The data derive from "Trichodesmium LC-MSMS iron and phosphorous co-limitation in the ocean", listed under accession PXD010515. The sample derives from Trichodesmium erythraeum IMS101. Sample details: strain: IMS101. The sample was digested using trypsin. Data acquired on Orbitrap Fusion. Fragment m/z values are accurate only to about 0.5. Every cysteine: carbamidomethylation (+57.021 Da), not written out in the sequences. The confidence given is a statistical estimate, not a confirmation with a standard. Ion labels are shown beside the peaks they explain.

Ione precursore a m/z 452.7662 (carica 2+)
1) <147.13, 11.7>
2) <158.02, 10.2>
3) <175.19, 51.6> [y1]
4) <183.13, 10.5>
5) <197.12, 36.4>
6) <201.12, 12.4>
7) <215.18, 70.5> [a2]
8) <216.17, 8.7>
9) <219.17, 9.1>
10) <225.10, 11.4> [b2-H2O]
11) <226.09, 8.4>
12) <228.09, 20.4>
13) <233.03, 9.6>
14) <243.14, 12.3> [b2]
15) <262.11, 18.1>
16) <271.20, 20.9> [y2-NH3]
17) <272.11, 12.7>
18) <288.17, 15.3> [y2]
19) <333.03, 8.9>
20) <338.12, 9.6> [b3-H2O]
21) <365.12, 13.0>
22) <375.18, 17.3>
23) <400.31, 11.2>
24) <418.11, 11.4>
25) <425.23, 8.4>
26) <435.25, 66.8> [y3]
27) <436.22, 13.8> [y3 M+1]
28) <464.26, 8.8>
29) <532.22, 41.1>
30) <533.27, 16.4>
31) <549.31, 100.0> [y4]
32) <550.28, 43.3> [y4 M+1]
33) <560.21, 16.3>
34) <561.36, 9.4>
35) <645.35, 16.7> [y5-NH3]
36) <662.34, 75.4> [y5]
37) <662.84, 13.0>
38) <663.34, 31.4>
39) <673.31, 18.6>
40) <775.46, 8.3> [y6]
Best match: ELLNFLR [confident, 99%]
Mods: none | Calculated mass: 903.5178 Da | Precursor error: +0.0 ppm | Explained intensity: 57% | Cleavages seen: 6 of 6 | Protein: Alpha/beta hydrolase fold (Tery_2696, Q111D9) | Location: 283-289 | Organism: Trichodesmium erythraeum | Neutral mass: 903.518 Da